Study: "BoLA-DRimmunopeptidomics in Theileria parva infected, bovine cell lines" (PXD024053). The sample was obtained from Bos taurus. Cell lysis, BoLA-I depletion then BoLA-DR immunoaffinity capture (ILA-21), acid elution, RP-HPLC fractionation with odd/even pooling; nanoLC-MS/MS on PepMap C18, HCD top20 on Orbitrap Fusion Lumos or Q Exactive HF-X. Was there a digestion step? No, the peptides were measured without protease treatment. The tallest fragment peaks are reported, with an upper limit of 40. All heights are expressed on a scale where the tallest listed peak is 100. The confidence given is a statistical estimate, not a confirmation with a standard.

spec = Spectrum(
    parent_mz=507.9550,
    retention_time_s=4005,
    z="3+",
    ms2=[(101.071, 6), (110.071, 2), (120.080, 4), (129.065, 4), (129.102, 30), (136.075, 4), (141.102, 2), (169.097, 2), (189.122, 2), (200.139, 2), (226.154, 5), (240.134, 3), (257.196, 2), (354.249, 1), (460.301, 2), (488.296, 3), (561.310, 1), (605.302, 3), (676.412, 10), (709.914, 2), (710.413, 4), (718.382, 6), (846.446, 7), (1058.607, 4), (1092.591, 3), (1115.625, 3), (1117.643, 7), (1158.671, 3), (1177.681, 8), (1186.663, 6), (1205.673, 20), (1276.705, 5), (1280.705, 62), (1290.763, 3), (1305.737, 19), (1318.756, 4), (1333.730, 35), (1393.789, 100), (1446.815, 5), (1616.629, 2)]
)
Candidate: GALYRIGDLRAFLG
Confidence: very strong, 99%
Modified residues: none | Elemental formula: C70H112N20O18 | Calculated monoisotopic mass: 1520.8463 Da | Matched intensity: 71% | Protein: SLC3A2 protein (SLC3A2, Q08DL0) | Observed mass: 1520.843 Da | Residues whose order the peaks leave open: G1-A2, I6-D8, L9-R10
Fragment annotation: a2 101.071, Imm-F 120.080, b2 129.065, Imm-Y 136.075, y2 189.122, internal LRAF 488.296, b5 561.310, y6 676.412, b8 846.446, b10 1115.625, y10 1117.643, a11 1158.671, b11 1186.663, y11 1280.705, a12 1305.737, b12 1333.730, y12 1393.789, b13 1446.815